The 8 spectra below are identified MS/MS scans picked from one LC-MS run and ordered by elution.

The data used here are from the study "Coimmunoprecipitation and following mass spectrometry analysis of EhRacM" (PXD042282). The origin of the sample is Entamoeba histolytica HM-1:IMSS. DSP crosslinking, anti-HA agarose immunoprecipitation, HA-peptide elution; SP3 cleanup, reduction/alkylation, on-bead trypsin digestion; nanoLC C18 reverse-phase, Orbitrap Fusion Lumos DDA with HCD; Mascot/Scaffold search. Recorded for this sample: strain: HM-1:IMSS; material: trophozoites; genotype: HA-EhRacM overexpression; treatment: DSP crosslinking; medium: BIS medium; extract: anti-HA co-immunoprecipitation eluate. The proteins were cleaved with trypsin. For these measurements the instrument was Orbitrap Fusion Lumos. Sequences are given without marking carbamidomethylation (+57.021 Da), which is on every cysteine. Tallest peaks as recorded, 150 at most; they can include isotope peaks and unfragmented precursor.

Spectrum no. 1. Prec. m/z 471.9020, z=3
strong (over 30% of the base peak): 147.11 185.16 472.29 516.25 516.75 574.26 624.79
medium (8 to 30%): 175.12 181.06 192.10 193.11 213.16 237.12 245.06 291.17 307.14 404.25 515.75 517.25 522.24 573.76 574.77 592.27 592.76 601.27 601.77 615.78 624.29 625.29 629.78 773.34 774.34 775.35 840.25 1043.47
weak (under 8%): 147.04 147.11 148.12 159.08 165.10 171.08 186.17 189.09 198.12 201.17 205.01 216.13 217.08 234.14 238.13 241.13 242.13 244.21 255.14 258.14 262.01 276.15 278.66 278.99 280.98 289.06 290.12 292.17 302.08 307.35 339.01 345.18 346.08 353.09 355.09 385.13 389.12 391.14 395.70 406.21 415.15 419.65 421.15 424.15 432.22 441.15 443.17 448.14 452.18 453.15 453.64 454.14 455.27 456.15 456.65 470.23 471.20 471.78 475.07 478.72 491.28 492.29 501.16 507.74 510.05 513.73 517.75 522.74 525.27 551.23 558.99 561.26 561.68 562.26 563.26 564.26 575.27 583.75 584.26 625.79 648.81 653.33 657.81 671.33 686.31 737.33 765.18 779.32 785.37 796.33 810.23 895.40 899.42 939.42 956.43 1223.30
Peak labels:
147.11 y1
307.14 y2
406.21 y3
671.33 y5
785.37 y6
899.42 y7
956.43 y8
478.72 y8^2+
1043.47 y9
522.24 y9^2+
601.27 y11^2+
657.81 y12^2+
213.16 b2
290.12 y2-NH3
939.42 y8-NH3
513.73 y9-NH3^2+
592.27 y11-H2O^2+
648.81 y12-H2O^2+
185.16 a2
148.12 y1 iso1
186.17 a2 iso1
522.74 y9^2+ iso1
592.76 y11-H2O^2+ iso1
601.77 y11^2+ iso1
Ranking:
#1 VLGTSGNNHQVCK	very high
Explained intensity: 22%
Bond coverage: 10 of 12
Measured neutral mass: 1412.684 Da

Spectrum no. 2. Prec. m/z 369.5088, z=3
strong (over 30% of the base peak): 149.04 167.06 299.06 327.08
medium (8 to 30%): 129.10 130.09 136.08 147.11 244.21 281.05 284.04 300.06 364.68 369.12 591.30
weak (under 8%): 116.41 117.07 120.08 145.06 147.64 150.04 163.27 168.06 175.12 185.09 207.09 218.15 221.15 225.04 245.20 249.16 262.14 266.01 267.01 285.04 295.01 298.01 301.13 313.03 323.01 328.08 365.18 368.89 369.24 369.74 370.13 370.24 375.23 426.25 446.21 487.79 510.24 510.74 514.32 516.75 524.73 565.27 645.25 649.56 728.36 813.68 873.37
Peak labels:
147.11 y1
262.14 y2
591.30 y5
728.36 y6
364.68 y6^2+
446.21 y7^2+
510.24 y9^2+
145.06 b2
129.10 y1-H2O
130.09 y1-NH3
117.07 a2
136.08 imm Y
365.18 y6^2+ iso1
510.74 y9^2+ iso1
Ranking:
#1 SGAYHSELDK	very high
Explained intensity: 19%
Bond coverage: 7 of 9
Measured neutral mass: 1105.505 Da

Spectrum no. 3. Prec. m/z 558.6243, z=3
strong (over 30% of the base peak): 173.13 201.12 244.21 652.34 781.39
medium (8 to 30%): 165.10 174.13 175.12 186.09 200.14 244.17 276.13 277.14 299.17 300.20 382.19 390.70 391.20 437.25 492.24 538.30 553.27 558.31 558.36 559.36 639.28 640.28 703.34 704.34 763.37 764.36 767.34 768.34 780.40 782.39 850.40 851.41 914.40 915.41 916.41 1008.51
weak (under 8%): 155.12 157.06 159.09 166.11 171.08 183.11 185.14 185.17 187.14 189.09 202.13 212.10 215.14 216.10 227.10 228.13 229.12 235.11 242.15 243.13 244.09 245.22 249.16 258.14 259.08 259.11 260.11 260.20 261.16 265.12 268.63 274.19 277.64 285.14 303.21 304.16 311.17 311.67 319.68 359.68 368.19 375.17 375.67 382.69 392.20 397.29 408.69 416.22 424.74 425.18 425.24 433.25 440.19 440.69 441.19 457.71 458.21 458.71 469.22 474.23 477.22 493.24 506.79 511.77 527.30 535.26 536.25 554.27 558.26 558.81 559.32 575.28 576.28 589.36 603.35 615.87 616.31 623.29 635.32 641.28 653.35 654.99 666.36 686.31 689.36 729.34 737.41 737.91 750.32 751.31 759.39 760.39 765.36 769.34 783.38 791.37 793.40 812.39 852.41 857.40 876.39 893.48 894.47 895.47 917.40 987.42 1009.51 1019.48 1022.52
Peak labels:
175.12 y1
274.19 y2
437.25 y3
538.30 y4
652.34 y5
781.39 y6
391.20 y6^2+
894.47 y7
1008.51 y8
200.14 b2
553.27 b5
277.14 b5^2+
666.36 b6
780.40 b7
390.70 b7^2+
893.48 b8
1022.52 b9
511.77 b9^2+
635.32 y5-NH3
764.36 y6-NH3
183.11 b2-NH3
535.26 b5-H2O
536.25 b5-NH3
268.63 b5-NH3^2+
763.37 b7-NH3
382.19 b7-NH3^2+
425.18 int ATHD
277.64 b5^2+ iso1
382.69 b7-NH3^2+ iso1
554.27 b5 iso1
653.35 y5 iso1
765.36 y6-NH3 iso1
782.39 y6 iso1
783.38 y6 iso2
895.47 y7 iso1
1009.51 y8 iso1
Ranking:
#1 KATHDINIENTYVR	very high
Explained intensity: 29%
Bond coverage: 10 of 13
Measured neutral mass: 1672.851 Da
Likely interfering peptide: SIFQM[Oxidation]TSER, 2+, precursor 557.76. Ions: b2 201.12, y2 304.16, y4 492.24, b5 623.29, y5 639.28, y6 767.34, y7 914.40

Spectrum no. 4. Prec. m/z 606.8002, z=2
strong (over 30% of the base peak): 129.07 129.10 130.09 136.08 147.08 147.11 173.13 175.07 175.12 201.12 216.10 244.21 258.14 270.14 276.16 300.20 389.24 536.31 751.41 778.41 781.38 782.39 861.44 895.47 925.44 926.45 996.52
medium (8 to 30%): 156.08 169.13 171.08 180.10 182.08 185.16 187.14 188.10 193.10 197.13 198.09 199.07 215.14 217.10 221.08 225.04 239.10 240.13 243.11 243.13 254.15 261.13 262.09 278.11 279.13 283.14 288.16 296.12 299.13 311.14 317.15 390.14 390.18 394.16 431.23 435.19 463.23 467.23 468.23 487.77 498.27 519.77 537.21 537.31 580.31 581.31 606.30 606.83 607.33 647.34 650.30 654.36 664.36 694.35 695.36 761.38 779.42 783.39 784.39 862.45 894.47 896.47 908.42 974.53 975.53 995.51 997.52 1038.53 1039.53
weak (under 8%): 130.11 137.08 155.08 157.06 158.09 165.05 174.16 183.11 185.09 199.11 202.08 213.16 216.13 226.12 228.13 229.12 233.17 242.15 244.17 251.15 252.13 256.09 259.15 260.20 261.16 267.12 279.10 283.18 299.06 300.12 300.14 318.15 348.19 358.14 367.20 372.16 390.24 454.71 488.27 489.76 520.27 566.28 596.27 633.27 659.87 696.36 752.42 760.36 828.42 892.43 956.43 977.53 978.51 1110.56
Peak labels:
147.11 y1
276.16 y2
389.24 y3
536.31 y4
664.36 y5
778.41 y6
925.44 y7
463.23 y7^2+
1038.53 y8
519.77 y8^2+
175.07 b2
288.16 b3
435.19 b4
129.10 y1-H2O
130.09 y1-NH3
258.14 y2-H2O
647.34 y5-NH3
761.38 y6-NH3
861.44 y7-CH4SO
908.42 y7-NH3
431.23 y7-CH4SO^2+
454.71 y7-NH3^2+
974.53 y8-CH4SO
487.77 y8-CH4SO^2+
157.06 b2-H2O
270.14 b3-H2O
760.36 b7-CH4SO
147.08 a2
390.14 int M[Oxidation]NQ
390.18 int NQF
537.21 int M[Oxidation]NQF
130.11 y1-H2O iso1
259.15 y2-H2O iso1
390.24 y3 iso1
488.27 y8-CH4SO^2+ iso1
520.27 y8^2+ iso1
537.31 y4 iso1
779.42 y6 iso1
862.45 y7-CH4SO iso1
926.45 y7 iso1
975.53 y8-CH4SO iso1
1039.53 y8 iso1
Ranking:
#1 SSLM[Oxidation]NQFIEK	very high
Explained intensity: 40%
Bond coverage: 8 of 9
Measured neutral mass: 1211.586 Da
Likely interfering peptide: TNTLSNIYER, 2+, precursor 605.81. Ions: y1 175.12, b2 216.10, b3 317.15, y3 467.23, y4 580.31, y5 694.35, y6 781.38, y7 894.47, y8 995.51

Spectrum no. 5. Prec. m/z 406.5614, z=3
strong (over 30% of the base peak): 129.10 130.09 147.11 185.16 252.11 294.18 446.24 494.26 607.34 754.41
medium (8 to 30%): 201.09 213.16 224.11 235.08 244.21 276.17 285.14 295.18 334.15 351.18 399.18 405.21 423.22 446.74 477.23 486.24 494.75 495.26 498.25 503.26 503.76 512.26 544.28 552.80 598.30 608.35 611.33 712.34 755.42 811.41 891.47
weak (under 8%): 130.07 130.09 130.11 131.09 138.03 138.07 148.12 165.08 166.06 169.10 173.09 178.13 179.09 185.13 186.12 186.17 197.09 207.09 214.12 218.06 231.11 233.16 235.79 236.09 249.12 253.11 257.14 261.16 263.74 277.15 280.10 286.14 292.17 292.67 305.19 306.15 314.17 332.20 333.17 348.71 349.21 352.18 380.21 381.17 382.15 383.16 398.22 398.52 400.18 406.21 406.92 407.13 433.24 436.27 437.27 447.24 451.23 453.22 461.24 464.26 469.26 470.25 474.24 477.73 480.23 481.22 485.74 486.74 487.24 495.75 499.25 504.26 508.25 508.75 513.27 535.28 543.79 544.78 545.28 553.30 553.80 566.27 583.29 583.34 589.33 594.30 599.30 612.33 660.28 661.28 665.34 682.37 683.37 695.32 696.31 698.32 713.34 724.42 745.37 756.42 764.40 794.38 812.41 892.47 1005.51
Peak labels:
147.11 y1
294.18 y2
423.22 y3
494.26 y4
607.34 y5
754.41 y6
891.47 y7
446.24 y7^2+
1005.51 y8
503.26 y8^2+
552.80 y9^2+
213.16 b2
464.26 b4
611.33 b5
724.42 b6
129.10 y1-H2O
130.09 y1-NH3
276.17 y2-H2O
277.15 y2-NH3
405.21 y3-H2O
589.33 y5-H2O
494.75 y8-NH3^2+
543.79 y9-H2O^2+
544.28 y9-NH3^2+
594.30 b5-NH3
185.16 a2
436.27 a4
173.09 int AE-CO
185.13 int IA
186.12 int VN-CO
201.09 int AE
214.12 int VN
224.11 int NH-CO
233.16 int FI-CO
252.11 int NH
257.14 int HF-CO
261.16 int FI
285.14 int HF
314.17 int IAE
332.20 int FIA
351.18 int VNH
398.22 int HFI
399.18 int NHF
461.24 int FIAE
469.26 int HFIA
498.25 int VNHF
512.26 int NHFI
131.09 y1-NH3 iso1
148.12 y1 iso1
186.17 a2 iso1
253.11 int NH iso1
286.14 int HF iso1
295.18 y2 iso1
352.18 int VNH iso1
400.18 int NHF iso1
406.21 y3-H2O iso1
437.27 a4 iso1
446.74 y7^2+ iso1
447.24 y7^2+ iso2
495.26 y4 iso1
499.25 int VNHF iso1
503.76 y8^2+ iso1
504.26 y8^2+ iso2
513.27 int NHFI iso1
544.78 y9-NH3^2+ iso1
545.28 y9-NH3^2+ iso2
553.30 y9^2+ iso1
553.80 y9^2+ iso2
608.35 y5 iso1
612.33 b5 iso1
755.42 y6 iso1
756.42 y6 iso2
892.47 y7 iso1
Ranking:
#1 LVNHFIAEFK	very high
Explained intensity: 76%
Bond coverage: 9 of 9
Measured neutral mass: 1216.662 Da

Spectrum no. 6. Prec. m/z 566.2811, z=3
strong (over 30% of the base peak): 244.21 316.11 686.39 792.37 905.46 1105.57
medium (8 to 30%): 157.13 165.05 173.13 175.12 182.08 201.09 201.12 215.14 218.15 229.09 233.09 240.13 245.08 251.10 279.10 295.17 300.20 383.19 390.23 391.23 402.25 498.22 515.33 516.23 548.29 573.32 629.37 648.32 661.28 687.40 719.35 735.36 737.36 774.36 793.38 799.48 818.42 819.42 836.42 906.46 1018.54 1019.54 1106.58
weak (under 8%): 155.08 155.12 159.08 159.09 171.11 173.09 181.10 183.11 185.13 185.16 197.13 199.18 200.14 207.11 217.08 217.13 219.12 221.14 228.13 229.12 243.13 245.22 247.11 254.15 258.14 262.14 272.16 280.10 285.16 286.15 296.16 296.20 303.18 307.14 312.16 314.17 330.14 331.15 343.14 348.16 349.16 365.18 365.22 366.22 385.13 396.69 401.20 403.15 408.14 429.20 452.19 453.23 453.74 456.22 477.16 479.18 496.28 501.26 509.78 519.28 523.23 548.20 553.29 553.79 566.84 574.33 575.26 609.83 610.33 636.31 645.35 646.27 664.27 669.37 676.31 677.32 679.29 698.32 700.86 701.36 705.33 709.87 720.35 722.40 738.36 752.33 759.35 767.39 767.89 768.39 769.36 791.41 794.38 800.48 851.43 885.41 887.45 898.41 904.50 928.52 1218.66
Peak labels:
262.14 y2
390.23 y3
519.28 y4
648.32 y5
735.36 y6
396.69 y7^2+
453.23 y8^2+
1018.54 y9
509.78 y9^2+
1105.57 y10
553.29 y10^2+
1218.66 y11
609.83 y11^2+
645.35 y12^2+
709.87 y13^2+
767.39 y14^2+
279.10 b2
408.14 b3
479.18 b4
679.29 b6
792.37 b7
905.46 b8
501.26 y4-H2O
700.86 y13-H2O^2+
701.36 y13-NH3^2+
661.28 b6-H2O
774.36 b7-H2O
887.45 b8-H2O
251.10 a2
240.13 int LGS-H2O
254.15 int ALS-H2O
258.14 int LGS
272.16 int ALS
296.16 int EAL-H2O
314.17 int EAL
316.11 int DEA
401.20 int EALS
403.15 int GSEE
429.20 int DEAL
280.10 b2 iso1
453.74 y8^2+ iso1
553.79 y10^2+ iso1
610.33 y11^2+ iso1
767.89 y14^2+ iso1
768.39 y14^2+ iso2
793.38 b7 iso1
794.38 b7 iso2
906.46 b8 iso1
1019.54 y9 iso1
1106.58 y10 iso1
Ranking:
#1 YDEALSLLGSEEKDK	very high
Explained intensity: 40%
Bond coverage: 13 of 14
Measured neutral mass: 1695.821 Da

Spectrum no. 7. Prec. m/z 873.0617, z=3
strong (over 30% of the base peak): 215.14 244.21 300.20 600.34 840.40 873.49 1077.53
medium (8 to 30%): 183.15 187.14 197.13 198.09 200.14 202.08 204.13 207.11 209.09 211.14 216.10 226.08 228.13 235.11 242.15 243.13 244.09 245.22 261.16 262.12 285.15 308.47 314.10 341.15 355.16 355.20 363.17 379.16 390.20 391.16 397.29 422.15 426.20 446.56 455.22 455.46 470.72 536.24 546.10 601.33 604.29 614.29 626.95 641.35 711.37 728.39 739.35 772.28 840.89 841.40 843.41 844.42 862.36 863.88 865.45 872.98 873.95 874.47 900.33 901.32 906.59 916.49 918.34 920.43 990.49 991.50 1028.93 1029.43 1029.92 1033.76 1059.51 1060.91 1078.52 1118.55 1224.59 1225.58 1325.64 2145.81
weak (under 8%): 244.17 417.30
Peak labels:
261.16 y2
390.20 y3
600.34 y5
728.39 y6
843.41 y7
990.49 y8
1077.53 y9
1224.59 y10
1325.64 y11
918.34 b8
711.37 y6-NH3
1059.51 y9-H2O
604.29 y10-NH3^2+
314.10 b3-H2O
772.28 b7-NH3
900.33 b8-H2O
901.32 b8-NH3
341.15 int DQP
363.17 int FNT
391.16 int FDQ
601.33 y5 iso1
844.42 y7 iso1
991.50 y8 iso1
1078.52 y9 iso1
Ranking:
#1 EDSNTNQEIFNTFSFDQPIENK	high
Explained intensity: 29%
Bond coverage: 10 of 21
Measured neutral mass: 2616.163 Da

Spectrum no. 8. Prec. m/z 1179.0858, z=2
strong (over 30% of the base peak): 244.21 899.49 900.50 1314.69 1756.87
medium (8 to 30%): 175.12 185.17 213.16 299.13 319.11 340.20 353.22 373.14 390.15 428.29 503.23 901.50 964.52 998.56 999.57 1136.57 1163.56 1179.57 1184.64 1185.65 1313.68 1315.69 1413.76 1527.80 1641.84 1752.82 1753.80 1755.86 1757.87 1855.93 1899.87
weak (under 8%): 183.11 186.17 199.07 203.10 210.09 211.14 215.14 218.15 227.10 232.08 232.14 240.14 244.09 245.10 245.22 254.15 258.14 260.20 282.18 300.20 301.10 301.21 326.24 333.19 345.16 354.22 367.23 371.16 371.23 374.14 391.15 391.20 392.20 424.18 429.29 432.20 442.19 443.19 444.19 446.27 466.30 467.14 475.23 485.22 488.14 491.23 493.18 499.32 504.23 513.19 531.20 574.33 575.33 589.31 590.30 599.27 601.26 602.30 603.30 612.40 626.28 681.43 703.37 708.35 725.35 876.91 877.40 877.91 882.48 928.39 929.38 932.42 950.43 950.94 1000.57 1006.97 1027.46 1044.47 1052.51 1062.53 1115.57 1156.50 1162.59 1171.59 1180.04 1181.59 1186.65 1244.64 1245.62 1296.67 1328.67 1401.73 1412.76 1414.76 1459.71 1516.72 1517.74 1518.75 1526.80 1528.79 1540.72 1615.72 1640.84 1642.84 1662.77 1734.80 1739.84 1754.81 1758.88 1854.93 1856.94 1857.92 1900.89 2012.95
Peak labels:
175.12 y1
232.14 y2
333.19 y3
446.27 y4
574.33 y5
703.37 y6
899.49 y8
998.56 y9
1184.64 y10
1313.68 y11
1412.76 y12
1526.80 y13
1640.84 y14
1755.86 y15
1854.93 y16
319.11 b3
390.15 b4
503.23 b5
602.30 b6
1044.47 b10
1296.67 y11-NH3
301.10 b3-H2O
485.22 b5-H2O
928.39 b9-NH3
1027.46 b10-NH3
1156.50 b11-NH3
475.23 a5
345.16 int CAL
443.19 int VDNN
391.15 b4 iso1
504.23 b5 iso1
575.33 y5 iso1
900.50 y8 iso1
901.50 y8 iso2
999.57 y9 iso1
1000.57 y9 iso2
1185.65 y10 iso1
1186.65 y10 iso2
1314.69 y11 iso1
1315.69 y11 iso2
1527.80 y13 iso1
1528.79 y13 iso2
Ranking:
#1 ASCALVDNNVEWVPVEQLTGR	very high
Explained intensity: 42%
Bond coverage: 17 of 20
Measured neutral mass: 2356.157 Da